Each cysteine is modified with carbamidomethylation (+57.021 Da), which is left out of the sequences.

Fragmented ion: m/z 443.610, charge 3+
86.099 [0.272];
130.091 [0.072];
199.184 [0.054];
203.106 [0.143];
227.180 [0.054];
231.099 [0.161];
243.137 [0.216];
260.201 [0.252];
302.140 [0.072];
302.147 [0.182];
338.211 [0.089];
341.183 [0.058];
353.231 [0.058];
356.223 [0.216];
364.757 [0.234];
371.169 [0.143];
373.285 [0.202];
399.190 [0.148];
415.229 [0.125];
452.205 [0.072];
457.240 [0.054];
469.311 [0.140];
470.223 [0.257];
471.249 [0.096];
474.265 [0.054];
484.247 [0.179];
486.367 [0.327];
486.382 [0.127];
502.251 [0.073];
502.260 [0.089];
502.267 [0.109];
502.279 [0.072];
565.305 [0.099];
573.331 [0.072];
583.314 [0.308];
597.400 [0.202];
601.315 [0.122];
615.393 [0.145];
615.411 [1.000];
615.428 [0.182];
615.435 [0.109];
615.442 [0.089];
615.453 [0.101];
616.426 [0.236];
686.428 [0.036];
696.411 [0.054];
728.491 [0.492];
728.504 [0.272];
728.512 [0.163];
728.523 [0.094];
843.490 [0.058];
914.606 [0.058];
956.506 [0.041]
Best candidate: TEALSVIELLLK
Probability correct: 0.99
Calculated mass: 1327.7963 Da
Share of listed intensity explained: 58%
Backbone bonds with an ion: 9 of 11
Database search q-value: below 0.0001
Protein: Proteasome adapter and scaffold protein ECM29 (ECPAS, Q5VYK3)
Order taken from the database: T1-E2, L11-K12
Fragment matches:
615.411: y5
728.491: y6
486.367: y4
583.314: b6-H2O
86.099: imm. L/I
260.201: y2
364.757: y6++
243.137: int. IE
356.223: int. IEL
597.400: y5-H2O
373.285: y3
484.247: b5-H2O
231.099: b2
203.106: a2
415.229: b4
601.315: b6
338.211: int. IEL-H2O
502.251: b5
302.140: b3
573.331: a6
914.606: y8
696.411: b7-H2O

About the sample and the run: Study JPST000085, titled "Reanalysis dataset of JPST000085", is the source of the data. organism=Homo sapiens. Enzymatic digestion was performed using trypsin. Acquisition was done on TripleTOF 5600.